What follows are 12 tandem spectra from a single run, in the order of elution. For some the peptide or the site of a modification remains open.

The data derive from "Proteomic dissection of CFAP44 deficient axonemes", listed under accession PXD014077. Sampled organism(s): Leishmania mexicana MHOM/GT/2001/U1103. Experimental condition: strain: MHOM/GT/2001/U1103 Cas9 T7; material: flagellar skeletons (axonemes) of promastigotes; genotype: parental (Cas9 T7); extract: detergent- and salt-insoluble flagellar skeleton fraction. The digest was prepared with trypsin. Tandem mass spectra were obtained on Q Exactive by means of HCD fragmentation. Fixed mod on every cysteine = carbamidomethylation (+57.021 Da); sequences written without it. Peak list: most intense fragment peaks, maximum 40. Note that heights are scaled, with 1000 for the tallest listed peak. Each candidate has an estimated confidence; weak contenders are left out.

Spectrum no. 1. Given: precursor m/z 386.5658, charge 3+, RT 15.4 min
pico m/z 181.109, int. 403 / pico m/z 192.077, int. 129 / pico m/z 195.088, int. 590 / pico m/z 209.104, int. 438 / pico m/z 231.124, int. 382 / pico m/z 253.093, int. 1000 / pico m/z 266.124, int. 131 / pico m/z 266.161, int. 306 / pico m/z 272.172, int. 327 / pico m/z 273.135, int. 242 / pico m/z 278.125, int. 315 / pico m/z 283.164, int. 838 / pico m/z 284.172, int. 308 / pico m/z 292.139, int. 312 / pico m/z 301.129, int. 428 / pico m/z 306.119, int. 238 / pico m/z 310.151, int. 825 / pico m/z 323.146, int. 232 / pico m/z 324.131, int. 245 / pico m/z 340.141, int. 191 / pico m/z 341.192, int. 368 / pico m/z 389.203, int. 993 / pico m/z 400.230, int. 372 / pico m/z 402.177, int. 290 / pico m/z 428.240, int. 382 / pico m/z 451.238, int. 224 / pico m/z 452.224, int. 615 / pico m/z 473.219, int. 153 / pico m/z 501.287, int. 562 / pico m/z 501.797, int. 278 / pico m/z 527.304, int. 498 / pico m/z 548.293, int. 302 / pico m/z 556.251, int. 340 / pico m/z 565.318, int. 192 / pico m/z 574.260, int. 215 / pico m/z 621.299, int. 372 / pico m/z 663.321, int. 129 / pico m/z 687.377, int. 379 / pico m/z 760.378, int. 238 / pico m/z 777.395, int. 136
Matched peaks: {"b4+": 400.230, "b5+": 501.287, "y3-NH3+": 428.240, "y4-NH3+": 527.304}
Best candidate: RTAATLVNRR, low, 50% or another sequence or form, low, 50%

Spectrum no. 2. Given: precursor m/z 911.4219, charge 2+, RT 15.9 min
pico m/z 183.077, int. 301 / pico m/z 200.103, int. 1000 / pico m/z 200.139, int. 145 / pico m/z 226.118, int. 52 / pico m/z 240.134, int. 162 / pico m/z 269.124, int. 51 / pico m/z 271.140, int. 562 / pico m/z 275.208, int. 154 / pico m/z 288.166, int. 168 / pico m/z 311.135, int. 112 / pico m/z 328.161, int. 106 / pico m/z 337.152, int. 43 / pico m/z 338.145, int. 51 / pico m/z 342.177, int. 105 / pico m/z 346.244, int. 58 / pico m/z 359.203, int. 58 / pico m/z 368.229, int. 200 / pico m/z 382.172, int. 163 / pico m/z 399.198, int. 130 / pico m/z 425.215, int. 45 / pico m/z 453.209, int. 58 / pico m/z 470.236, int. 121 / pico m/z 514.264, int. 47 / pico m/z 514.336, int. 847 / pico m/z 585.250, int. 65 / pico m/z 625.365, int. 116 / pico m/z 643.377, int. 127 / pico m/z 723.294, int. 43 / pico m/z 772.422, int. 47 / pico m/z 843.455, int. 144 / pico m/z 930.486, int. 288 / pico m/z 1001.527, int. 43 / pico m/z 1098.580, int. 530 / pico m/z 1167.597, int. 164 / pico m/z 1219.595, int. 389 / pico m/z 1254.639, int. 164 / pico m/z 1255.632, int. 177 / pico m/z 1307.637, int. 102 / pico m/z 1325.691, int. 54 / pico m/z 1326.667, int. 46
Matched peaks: no assignments
Best candidate: unknown

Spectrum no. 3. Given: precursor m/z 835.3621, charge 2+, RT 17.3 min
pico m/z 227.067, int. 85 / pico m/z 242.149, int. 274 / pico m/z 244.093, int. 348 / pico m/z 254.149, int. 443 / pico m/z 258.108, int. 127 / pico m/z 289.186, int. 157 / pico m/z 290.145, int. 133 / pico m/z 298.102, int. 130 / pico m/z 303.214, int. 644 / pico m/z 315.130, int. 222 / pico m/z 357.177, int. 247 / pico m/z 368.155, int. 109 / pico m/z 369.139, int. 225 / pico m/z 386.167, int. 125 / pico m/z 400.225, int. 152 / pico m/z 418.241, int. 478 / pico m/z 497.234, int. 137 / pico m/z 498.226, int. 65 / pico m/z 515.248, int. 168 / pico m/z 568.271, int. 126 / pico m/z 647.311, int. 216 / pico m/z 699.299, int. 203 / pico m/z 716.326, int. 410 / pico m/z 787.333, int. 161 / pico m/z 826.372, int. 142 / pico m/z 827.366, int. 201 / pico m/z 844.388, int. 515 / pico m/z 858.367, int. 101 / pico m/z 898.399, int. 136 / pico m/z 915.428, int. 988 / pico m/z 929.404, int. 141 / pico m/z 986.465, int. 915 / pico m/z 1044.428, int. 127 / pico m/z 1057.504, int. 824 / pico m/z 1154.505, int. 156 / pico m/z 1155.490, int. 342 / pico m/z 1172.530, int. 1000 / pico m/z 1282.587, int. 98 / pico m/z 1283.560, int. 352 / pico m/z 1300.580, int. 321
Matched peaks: no assignments
Best candidate: unidentified

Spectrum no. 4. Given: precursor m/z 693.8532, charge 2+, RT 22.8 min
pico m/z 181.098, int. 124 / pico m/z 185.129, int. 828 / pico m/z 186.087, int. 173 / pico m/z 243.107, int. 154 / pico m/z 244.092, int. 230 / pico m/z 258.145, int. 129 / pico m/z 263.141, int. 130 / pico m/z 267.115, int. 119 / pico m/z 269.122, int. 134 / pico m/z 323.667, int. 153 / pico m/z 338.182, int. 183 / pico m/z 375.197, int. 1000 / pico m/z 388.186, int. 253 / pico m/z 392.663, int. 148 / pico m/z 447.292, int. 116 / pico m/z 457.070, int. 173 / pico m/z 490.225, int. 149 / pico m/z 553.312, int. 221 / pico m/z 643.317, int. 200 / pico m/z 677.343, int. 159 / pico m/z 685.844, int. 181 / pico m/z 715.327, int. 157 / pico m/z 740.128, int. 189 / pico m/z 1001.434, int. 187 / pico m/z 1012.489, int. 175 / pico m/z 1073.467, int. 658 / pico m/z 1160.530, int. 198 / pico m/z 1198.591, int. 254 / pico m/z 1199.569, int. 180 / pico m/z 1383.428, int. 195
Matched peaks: {"y3+": 375.197, "y4+": 490.225, "y6++": 388.186, "b2+": 185.129, "b9+": 1012.489, "y8-NH3+": 1001.434}
Best candidate: LAIAQDERDAER, medium, 80% or another sequence or form, very low, 20%

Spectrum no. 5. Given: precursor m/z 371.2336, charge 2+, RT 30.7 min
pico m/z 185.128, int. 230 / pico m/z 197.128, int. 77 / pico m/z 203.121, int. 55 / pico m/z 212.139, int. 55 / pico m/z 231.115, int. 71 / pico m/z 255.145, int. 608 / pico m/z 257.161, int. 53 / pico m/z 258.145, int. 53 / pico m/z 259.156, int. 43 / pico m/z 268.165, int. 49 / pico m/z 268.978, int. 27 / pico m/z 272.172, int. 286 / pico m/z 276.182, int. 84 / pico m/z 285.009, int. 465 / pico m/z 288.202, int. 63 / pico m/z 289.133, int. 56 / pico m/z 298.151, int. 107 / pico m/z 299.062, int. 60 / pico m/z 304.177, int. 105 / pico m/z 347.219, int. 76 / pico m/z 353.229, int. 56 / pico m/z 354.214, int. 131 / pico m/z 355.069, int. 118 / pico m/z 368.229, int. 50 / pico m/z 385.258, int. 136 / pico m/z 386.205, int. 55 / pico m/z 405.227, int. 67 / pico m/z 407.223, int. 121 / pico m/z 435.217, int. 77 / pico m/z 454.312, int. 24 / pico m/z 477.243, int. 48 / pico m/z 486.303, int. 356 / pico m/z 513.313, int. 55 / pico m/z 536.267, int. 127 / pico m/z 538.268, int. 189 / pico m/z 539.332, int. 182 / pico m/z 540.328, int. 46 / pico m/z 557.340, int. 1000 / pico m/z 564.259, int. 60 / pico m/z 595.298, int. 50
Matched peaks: {"y2+": 272.172, "y3+": 385.258, "y4+": 486.303, "y5+": 557.340, "b2+": 185.128, "y2-NH3+": 255.145, "y3-NH3+": 368.229, "y5-H2O+": 539.332}
Best candidate: ALATIPR, fairly high, 85% or another sequence or form, very low, 15%

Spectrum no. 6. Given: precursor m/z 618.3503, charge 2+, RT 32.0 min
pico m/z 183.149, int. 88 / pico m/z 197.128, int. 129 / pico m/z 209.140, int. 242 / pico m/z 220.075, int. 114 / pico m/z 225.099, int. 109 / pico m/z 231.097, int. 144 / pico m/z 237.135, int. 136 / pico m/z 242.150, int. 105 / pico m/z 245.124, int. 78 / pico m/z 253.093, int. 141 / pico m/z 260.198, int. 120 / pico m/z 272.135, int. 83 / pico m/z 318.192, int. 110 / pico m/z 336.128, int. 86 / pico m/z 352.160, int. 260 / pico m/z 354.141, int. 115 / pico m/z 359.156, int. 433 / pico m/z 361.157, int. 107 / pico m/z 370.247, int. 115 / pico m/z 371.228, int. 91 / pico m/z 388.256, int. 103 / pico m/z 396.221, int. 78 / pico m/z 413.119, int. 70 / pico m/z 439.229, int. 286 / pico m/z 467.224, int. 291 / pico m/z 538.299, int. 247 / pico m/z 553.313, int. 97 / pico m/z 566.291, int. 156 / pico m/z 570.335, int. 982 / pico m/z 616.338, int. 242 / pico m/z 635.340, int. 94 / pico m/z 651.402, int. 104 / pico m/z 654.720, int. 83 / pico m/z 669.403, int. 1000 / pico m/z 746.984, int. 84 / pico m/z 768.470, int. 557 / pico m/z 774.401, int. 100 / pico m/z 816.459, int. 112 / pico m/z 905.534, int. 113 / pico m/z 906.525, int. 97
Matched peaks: no assignments
Best candidate: not identified

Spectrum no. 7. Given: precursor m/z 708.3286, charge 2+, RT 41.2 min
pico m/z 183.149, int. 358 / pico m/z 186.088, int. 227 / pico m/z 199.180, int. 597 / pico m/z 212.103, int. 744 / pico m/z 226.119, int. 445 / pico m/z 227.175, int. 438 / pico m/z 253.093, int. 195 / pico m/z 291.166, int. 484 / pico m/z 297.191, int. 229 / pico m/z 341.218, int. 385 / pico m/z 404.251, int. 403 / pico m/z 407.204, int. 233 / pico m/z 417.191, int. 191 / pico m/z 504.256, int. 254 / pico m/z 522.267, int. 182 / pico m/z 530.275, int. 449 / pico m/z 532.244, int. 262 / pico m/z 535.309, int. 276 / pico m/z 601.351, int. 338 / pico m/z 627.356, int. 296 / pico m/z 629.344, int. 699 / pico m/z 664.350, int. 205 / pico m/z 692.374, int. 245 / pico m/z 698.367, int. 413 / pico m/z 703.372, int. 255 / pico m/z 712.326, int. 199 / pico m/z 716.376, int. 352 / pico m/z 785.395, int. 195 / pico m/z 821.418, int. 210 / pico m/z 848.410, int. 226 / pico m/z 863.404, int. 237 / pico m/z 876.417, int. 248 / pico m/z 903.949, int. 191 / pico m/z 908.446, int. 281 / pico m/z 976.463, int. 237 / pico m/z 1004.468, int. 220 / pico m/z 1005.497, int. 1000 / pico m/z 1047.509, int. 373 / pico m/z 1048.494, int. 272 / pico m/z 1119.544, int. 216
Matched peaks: no assignments
Best candidate: unidentified
Seems to contain ions of: IINAPSEGGANVFK, charge 2, m/z 708.88; its peaks: b2+ 227.175, b3+ 341.218, y7+ 692.374, y8+ 821.418, y9+ 908.446, y10+ 1005.497

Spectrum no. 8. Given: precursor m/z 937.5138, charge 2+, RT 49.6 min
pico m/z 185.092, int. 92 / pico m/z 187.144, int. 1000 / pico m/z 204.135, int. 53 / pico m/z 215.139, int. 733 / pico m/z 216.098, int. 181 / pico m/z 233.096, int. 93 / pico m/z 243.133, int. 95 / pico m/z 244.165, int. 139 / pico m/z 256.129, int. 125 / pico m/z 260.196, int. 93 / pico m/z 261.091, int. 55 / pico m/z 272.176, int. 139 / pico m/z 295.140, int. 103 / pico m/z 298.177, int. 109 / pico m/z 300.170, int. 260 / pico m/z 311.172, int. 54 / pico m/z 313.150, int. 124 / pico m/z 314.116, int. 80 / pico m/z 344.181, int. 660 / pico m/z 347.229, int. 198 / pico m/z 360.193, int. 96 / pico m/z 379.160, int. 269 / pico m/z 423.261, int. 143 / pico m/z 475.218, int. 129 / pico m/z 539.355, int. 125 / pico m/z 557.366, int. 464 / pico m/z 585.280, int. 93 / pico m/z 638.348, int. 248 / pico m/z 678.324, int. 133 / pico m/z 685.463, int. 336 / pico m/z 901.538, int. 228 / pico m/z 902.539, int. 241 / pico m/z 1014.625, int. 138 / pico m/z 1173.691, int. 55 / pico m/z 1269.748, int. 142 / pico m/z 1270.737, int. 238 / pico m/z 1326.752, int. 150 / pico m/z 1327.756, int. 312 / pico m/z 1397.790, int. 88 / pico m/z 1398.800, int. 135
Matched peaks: no assignments
Best candidate: none found

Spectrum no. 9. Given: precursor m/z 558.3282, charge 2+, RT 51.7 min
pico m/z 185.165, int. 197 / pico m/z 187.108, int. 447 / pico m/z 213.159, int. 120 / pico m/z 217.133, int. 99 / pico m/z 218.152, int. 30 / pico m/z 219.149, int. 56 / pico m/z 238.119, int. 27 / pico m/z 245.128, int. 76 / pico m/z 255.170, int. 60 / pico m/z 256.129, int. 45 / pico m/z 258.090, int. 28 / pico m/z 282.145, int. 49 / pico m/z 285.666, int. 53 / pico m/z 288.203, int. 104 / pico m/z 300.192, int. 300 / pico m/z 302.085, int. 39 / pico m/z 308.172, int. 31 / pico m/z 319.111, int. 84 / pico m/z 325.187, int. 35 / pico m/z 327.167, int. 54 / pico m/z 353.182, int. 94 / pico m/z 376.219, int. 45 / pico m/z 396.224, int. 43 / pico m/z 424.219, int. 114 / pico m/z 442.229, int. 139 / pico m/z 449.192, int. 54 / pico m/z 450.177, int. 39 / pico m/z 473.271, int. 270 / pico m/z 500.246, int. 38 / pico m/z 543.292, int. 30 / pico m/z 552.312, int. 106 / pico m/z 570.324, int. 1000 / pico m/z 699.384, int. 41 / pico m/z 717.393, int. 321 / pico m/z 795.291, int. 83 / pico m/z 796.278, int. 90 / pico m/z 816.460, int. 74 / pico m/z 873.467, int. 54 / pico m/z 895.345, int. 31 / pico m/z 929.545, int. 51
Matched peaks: no assignments
Best candidate: unknown

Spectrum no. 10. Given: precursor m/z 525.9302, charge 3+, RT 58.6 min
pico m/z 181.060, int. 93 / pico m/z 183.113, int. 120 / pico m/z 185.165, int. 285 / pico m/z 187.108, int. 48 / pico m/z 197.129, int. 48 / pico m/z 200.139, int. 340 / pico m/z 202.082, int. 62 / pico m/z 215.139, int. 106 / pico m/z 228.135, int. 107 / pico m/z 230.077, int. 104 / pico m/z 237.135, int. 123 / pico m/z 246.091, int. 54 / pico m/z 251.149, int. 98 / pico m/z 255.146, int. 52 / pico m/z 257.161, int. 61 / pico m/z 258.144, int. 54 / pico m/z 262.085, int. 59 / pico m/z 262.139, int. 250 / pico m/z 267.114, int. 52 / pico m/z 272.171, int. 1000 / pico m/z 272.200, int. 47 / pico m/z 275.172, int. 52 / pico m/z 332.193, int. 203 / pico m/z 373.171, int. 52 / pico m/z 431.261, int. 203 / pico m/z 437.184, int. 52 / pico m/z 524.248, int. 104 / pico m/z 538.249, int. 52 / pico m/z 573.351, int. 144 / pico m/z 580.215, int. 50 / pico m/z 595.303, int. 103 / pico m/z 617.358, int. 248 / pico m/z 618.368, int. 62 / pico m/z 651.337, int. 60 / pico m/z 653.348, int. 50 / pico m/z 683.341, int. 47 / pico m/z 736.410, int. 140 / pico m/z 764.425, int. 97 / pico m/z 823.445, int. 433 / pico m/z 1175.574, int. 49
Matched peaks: no assignments
Best candidate: unknown

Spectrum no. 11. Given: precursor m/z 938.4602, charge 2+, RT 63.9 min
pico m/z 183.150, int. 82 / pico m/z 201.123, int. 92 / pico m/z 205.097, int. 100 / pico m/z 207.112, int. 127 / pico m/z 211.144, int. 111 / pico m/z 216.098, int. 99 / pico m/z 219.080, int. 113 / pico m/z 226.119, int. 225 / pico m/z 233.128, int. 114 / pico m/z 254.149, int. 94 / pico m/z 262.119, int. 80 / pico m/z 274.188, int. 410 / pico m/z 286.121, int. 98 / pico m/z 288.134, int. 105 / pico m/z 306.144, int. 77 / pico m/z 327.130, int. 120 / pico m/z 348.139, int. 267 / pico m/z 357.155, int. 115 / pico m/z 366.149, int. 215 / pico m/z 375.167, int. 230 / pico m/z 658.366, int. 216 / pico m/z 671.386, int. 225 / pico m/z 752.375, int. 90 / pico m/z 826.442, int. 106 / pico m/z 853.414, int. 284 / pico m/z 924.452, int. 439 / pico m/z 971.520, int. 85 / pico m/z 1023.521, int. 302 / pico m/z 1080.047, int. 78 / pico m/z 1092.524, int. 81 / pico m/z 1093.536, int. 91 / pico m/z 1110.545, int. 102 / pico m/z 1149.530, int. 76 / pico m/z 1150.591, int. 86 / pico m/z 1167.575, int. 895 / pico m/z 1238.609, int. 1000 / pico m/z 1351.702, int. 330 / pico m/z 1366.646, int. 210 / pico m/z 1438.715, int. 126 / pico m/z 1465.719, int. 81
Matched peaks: no assignments
Best candidate: no peptide assigned

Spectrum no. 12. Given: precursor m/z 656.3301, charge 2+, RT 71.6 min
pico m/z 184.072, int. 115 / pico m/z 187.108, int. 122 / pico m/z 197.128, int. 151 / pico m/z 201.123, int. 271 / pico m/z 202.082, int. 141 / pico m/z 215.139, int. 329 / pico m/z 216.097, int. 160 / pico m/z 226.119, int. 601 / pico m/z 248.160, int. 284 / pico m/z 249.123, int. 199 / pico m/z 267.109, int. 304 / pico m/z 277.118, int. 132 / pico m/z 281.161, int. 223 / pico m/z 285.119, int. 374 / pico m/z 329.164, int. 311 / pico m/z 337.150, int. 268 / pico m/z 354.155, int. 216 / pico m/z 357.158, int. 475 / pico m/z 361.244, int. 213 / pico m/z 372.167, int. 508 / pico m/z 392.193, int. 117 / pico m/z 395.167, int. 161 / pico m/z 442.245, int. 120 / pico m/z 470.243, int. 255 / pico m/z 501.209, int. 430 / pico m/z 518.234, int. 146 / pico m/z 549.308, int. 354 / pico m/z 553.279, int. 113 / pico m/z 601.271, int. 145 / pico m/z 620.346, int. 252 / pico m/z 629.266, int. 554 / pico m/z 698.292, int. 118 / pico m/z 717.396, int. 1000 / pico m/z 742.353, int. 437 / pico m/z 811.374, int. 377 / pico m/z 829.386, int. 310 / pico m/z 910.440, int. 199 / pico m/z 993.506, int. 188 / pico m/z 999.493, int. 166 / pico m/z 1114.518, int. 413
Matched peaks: no assignments
Best candidate: no reliable match
Seems to contain ions of: AYHEQLSVADITNSVFEPAGMLTK, charge 4, m/z 656.08; its peaks: y2+ 248.160, y3+ 361.244, b3+ 372.167, b4+ 501.209, y5+ 549.308, y6+ 620.346, b5+ 629.266, y7+ 717.396, b6+ 742.353, b7+ 829.386, y9+ 993.506, b9+ 999.493, b10+ 1114.518